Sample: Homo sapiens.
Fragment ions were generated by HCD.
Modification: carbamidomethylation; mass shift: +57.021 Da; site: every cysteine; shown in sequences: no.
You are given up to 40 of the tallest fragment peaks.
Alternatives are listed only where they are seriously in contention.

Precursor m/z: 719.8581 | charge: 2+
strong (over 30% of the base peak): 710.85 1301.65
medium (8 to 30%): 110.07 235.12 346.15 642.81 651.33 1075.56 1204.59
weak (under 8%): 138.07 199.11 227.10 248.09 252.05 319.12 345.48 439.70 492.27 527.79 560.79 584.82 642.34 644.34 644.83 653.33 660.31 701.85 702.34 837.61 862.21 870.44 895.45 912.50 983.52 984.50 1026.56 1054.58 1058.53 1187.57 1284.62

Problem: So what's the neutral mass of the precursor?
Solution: Subtract 1.00728 from the m/z and multiply the result by 2: 1437.702 Da.

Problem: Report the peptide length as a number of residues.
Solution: Number of residues: 12.

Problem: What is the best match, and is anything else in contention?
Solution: HPEYNRPLLAND 0.99

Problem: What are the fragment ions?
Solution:
110.07 immonium H
199.11 int PE-CO
227.10 int PE
235.12 b(2)
248.09 y(2)
319.12 y(3)
346.15 b(3)-H2O
560.79 b(9)^2
642.34 y(6)
642.81 y(11)-NH3^2
644.34 b(11)-H2O^2
644.83 b(11)-NH3^2
651.33 y(11)^2
653.33 b(11)^2
660.31 int PEYNR
710.85 p-H2O^2
895.45 y(8)-NH3
912.50 y(8)
1058.53 y(9)-NH3
1075.56 y(9)
1187.57 y(10)-NH3
1204.59 y(10)
1284.62 y(11)-NH3
1301.65 y(11)

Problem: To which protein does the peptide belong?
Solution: Kallikrein-4 (KLK4, Q9Y5K2), residues 105 to 116.

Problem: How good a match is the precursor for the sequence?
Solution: Taking 719.8573 as the calculated m/z, the error equals +1.1 ppm.

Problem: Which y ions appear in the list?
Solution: y2, y3, y6, y8, y9, y10 and y11.

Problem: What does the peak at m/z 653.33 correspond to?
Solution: Ion: b(11)^2. m/z: 653.33. Corresponds to the first 11 residues (HPEYNRPLLAN), charge 2+.